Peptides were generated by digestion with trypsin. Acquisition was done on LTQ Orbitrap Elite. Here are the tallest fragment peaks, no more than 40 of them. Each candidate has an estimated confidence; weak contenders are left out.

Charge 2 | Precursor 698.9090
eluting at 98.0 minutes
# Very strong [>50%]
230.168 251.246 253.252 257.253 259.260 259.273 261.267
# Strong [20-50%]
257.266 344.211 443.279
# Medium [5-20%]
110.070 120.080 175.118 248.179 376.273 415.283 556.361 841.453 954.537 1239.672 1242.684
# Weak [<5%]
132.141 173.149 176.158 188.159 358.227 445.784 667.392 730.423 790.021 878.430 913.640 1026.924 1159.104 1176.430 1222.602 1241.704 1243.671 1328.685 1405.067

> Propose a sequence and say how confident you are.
{"[TMT6plex]-NVISSGSFK[TMT6plex]": 0.99}

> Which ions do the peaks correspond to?
mz,ion
376.273,y1
667.392,y4
841.453,y6
954.537,y7
344.211,b1
443.279,b2
556.361,b3
730.423,b5
415.283,a2
120.080,imm. F
230.168,cleaved tag

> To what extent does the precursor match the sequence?
Calculated m/z 698.9137 implies an error of -6.7 ppm.

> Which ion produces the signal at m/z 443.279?
The identity of the m/z 443.279 peak is b2: the first 2 residues (NV), charge 1+.

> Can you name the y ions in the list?
y1, y4, y6 and y7.